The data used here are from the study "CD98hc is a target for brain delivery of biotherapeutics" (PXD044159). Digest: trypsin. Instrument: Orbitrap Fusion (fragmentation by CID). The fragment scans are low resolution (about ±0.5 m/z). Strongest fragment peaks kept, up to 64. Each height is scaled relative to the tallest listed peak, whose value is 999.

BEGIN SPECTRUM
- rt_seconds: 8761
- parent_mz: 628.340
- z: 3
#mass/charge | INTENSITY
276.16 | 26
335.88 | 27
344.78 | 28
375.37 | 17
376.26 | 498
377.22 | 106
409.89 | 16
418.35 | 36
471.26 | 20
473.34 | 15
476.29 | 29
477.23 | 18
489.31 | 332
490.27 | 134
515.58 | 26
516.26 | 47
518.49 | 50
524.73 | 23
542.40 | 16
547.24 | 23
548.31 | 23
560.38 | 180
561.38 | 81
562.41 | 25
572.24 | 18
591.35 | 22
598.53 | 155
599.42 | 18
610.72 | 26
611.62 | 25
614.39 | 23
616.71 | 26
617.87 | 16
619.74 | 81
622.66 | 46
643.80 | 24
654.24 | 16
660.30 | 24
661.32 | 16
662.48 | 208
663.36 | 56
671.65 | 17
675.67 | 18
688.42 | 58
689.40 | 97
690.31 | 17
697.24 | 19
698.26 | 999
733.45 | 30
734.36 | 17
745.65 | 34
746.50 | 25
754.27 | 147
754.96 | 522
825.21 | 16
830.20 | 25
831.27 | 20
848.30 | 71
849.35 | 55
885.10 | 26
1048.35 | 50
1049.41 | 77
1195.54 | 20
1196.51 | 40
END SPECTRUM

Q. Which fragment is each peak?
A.
| m/z | ion |
|---|---|
| 376.26 | y1 |
| 489.31 | y2 |
| 560.38 | y3 |
| 688.42 | y4 |
| 344.78 | y4(2+) |
| 418.35 | y5(2+) |
| 518.49 | y7(2+) |
| 848.30 | b8 |
| 1048.35 | b10 |
| 524.73 | b10(2+) |
| 1195.54 | b11 |
| 598.53 | b11(2+) |
| 662.48 | b12(2+) |
| 698.26 | b13(2+) |
| 754.27 | b14(2+) or y12(2+) |
| 377.22 | y1 M+1 |
| 490.27 | y2 M+1 |
| 561.38 | y3 M+1 |

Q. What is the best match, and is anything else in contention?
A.
  DPYTGQSVSLFQALK(tmt) - near certain, 99%

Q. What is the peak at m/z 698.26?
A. m/z 698.26 is due to b13(2+), that is, the first 13 residues (DPYTGQSVSLFQA), charge 2+.

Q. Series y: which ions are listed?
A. y1, y2, y3, y4, y5 and y7.

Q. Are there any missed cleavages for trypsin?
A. Missed sites: 0.